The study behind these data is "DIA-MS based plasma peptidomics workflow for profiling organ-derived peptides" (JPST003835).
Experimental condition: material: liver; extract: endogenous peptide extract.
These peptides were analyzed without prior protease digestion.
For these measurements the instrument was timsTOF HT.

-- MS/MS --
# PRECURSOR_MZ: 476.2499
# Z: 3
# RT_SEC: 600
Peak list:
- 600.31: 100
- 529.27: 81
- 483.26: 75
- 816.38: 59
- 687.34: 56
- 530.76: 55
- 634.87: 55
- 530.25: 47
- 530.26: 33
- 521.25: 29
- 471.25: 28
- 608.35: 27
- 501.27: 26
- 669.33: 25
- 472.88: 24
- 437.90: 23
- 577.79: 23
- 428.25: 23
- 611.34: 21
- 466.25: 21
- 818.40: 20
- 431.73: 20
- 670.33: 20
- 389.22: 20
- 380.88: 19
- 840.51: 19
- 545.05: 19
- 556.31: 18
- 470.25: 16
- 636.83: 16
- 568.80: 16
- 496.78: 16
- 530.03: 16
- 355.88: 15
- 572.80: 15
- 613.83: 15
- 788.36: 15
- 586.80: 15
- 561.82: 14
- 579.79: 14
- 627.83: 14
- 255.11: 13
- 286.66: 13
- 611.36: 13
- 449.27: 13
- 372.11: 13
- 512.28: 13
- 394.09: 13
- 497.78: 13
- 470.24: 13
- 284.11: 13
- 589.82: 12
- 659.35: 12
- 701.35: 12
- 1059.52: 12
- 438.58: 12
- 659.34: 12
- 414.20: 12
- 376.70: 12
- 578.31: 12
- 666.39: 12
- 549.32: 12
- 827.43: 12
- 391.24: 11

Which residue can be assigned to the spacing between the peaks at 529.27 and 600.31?
The gap is 71.04, which matches alanine (A), residue mass 71.04.

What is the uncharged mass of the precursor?
1425.728 Da, found by subtracting 1.00728 from the m/z and multiplying the difference by 3.

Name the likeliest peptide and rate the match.
DRISGASEKDIVH (0.99)

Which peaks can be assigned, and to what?
b2-17	255.11
prec-18^3	470.25
y4	483.26
b10-18^2	521.25
b5	529.27
b10^2	530.25
b11-18^2	577.79
y11^2	578.31
b11^2	586.80
b6	600.31
y5	611.36
b12-17^2	627.83
a7	659.35
b7-18	669.33
b7-17	670.33
b7	687.34
b8	816.38
y7	827.43
b10	1059.52

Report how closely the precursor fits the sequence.
Theory gives m/z 476.2477; the error is then +4.7 ppm.

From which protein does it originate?
Glutamate dehydrogenase 1, mitochondrial (Glud1, P26443), residues 495 to 507.

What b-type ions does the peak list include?
b5, b6, b7, b8, b10 and b11.